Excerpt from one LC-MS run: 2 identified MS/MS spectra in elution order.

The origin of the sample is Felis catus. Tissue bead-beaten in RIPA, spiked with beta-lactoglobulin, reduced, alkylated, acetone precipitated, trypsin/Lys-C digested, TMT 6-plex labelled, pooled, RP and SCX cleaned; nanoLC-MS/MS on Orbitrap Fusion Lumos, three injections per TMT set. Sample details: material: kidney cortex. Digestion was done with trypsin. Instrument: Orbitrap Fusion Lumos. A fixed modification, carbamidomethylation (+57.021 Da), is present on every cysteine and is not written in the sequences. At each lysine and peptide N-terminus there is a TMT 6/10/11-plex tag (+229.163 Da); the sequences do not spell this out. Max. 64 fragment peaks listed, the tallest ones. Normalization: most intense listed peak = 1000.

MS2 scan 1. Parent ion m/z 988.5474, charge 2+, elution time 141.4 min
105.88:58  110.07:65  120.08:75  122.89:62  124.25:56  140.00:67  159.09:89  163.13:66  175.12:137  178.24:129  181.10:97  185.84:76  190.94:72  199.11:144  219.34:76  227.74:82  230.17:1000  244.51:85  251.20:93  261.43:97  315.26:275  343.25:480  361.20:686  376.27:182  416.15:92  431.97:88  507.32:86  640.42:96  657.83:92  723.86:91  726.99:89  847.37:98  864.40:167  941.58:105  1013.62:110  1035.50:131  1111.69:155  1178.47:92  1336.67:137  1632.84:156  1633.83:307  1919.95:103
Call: LPTVTTVAVPAGYDWR via the M+1 peak, 0.90
PTMs: only the fixed ones
Protein: Alanine--glyoxylate aminotransferase (AGXT, P41689)
Organism: Felis catus
Neutral mass: 1975.080 Da (M+1 peak)
Fragment annotation: y1 (175.12); y2 (361.20); y7 (864.40); y15 (1632.84); b1 (343.25); b4 (640.42); b7 (941.58); b9 (1111.69); y7-NH3 (847.37); a1 (315.26); immonium W (159.09); tag ion (230.17); y15 isotope (1633.83)

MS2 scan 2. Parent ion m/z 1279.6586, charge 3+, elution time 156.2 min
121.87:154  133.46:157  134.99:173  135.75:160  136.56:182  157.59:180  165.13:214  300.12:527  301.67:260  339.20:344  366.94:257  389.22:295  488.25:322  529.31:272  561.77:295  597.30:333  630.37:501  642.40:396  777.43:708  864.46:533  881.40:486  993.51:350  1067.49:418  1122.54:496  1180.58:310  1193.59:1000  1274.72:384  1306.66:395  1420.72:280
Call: TEAVFSEEALIGVPSDIPLQSAATLSVNPCTAYR via the M+1 peak, 0.90
PTMs: only the fixed ones
Protein: Enoyl-[acyl-carrier-protein] reductase, mitochondrial (MECR, A0ABI8A2T1)
Organism: Felis catus
Neutral mass: 3835.954 Da (M+1 peak)
Fragment annotation: y7 (881.40); y9 (1067.49); y10 (1180.58); b4 (630.37); b5 (777.43); b6 (864.46); b7 (993.51); b8 (1122.54); b9 (1193.59); b10 (1306.66); internal PSD (300.12); internal PLQ (339.20)